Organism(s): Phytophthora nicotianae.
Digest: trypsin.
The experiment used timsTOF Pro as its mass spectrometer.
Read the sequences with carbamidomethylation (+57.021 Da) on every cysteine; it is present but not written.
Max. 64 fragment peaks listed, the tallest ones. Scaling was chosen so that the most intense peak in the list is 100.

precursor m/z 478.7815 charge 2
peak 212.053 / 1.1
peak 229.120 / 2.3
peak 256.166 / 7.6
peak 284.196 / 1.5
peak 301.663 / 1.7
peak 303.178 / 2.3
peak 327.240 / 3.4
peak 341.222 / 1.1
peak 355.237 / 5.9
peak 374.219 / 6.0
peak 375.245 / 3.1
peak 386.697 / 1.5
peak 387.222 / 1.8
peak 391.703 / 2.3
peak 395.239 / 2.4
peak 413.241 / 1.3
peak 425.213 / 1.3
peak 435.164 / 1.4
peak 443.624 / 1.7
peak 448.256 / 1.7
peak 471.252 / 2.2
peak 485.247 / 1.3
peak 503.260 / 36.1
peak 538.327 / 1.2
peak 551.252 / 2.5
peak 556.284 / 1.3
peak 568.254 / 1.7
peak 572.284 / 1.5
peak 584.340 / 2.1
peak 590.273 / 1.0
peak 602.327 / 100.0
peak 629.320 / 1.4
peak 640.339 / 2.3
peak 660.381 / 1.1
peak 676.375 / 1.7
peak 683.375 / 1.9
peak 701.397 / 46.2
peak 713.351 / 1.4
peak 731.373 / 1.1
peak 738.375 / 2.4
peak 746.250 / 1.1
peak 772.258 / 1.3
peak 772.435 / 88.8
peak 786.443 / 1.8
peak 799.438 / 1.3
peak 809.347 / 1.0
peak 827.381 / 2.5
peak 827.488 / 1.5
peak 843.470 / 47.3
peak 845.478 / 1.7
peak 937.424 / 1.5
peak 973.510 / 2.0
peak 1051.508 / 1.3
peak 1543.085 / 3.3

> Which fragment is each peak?
229.120 is internal-VE, 256.166 is b3, 301.663 is y6^2+, 303.178 is y3, 327.240 is a4, 341.222 is internal-AAVV, 355.237 is b4, 374.219 is y4, 485.247 is y5-H2O, 503.260 is y5, 602.327 is y6, 701.397 is y7, 772.435 is y8, 843.470 is y9

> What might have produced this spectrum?
LAAVVEAGAR [confident]

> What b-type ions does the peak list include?
b3 and b4.

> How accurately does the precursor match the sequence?
theoretical_mz=478.7798; error=+3.5 ppm.